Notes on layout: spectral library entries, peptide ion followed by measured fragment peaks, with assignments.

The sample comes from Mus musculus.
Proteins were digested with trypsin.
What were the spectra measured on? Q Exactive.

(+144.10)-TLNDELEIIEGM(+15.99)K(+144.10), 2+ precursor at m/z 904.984
102.181=70
107.392=91
108.107=76
110.071=194
120.764=94
121.771=82
122.502=79
126.086=86
133.607=96
138.055=146
143.287=104
145.109=421 (cleaved tag)
164.921=199
175.119=250
179.290=114
216.951=113
218.162=215 (a1)
228.183=154
235.839=123
243.133=166
246.157=355 (b1)
250.564=128
269.602=124
285.646=131
291.215=999 (y1)
310.236=123
319.919=127
348.236=995
359.018=144
374.252=257 (y2-CH4SO)
386.760=137
431.271=560 (y3-CH4SO)
461.319=759
473.282=239 (b3)
560.317=207 (a4)
572.352=147
588.312=506 (b4)
590.363=428
634.366=172
673.399=207 (y5-CH4SO)
700.403=139
705.399=168
711.249=155
717.355=313 (b5)
786.473=169
830.439=256 (b6)
883.963=135
887.502=151
915.526=202 (y7-CH4SO)
959.482=356 (b7)
962.832=150
1634.098=152
Estimated confidence: confident

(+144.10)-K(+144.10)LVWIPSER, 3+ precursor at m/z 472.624
110.071=157
120.081=83
130.065=119
136.076=64
144.106=100
145.108=261 (cleaved tag)
157.133=28
158.092=82 (y1-NH3)
159.092=338 (immonium W)
175.119=417 (y1)
185.092=34
185.128=37
185.165=35
188.151=70
195.158=174
200.140=27
207.138=119
209.156=217 (b1++)
213.160=36
216.146=135
217.082=48
228.182=47
230.198=40
244.177=43
244.627=88 (y4++)
246.156=78
251.701=174
255.147=41
258.193=113
260.136=33
265.207=91
265.698=271 (b2++)
269.124=31
272.175=60
278.176=28
284.197=62
287.135=32 (y2-NH3)
291.215=383
296.124=50 (int(PSE-H2O))
300.234=34
301.235=430
304.162=34 (y2)
314.134=40 (int(PSE))
314.231=28
314.732=41
315.214=41
315.233=324 (b3++)
329.230=189
331.161=42
331.246=37
341.231=267
359.206=35
359.241=341
374.167=61 (y3-NH3)
386.277=136
389.251=29
391.193=157 (y3)
391.244=62
394.275=175
400.304=146
404.299=354
408.272=93 (b4++)
415.243=30
417.306=80 (b1)
428.213=36
428.299=266
444.330=88
454.315=49
470.236=73 (y4-H2O)
488.246=999 (y4)
488.317=47
502.396=49 (a2)
517.383=287
519.273=29
526.315=87
530.391=160 (b2)
541.383=72
544.286=67
554.310=152
601.331=160 (y5)
601.465=92 (a3)
616.453=148
625.382=26
627.448=33
628.470=42
629.459=257 (b3)
667.396=35
675.323=26
686.480=29
718.392=31
729.537=127
771.551=40
787.410=233 (y6)
787.537=69
799.437=45
799.522=61
800.498=55
800.574=220
815.539=45 (b4)
886.479=27 (y7)
Estimated confidence: confident

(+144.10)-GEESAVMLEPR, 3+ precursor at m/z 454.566
102.055=31 (immonium E)
104.053=112 (immonium M)
110.071=217
112.087=30 (immonium R-NH3)
120.081=49
133.043=29
136.076=94
140.082=45
145.108=168 (cleaved tag)
145.114=24
155.118=54
158.093=91 (y1-NH3)
159.092=31
163.119=53
172.116=35
174.135=22 (a1)
175.119=316 (y1)
183.149=24
202.130=49 (b1)
203.121=46 (int(VM-CO))
212.139=34
215.139=31 (int(LE-CO))
216.183=27
217.137=136 (int(ML-CO))
228.182=34
230.198=20
231.116=26 (int(VM))
235.144=23
243.134=23 (int(LE))
244.177=38
245.132=37 (int(ML))
254.162=32 (y2-H2O)
255.145=343 (y2-NH3)
258.194=24
259.151=26
263.139=36
265.122=21
272.172=999 (y2)
274.152=21
291.215=383
301.199=33
303.179=74 (a2)
325.236=23
328.709=26
331.173=169 (b2)
342.707=31
366.177=45
377.218=40
383.204=37 (y3-H2O)
386.223=44
401.214=111 (y3)
402.247=36
404.299=152
407.241=28
420.257=35
422.255=65
430.242=107
432.221=59 (a3)
438.284=25
445.775=20
458.248=25
460.216=287 (b3)
476.295=20
477.274=20
503.368=61
506.311=27
514.299=401 (y4)
515.334=24
517.239=29
519.253=62 (a4)
519.305=39
527.234=21
529.238=472 (b4-H2O)
542.351=29
543.326=81
545.245=23
547.249=448 (b4)
551.295=23
568.321=44
570.346=20
572.281=40
587.329=20
588.275=33
590.291=99 (a5)
598.269=20
600.275=335 (b5-H2O)
617.284=22
618.286=480 (b5)
645.339=446 (y5)
651.348=22
666.432=108
676.347=20
681.407=22
689.361=35 (a6)
698.400=20
699.403=42
717.355=124 (b6)
744.407=69 (y6)
764.428=37
765.500=101
Estimated confidence: confident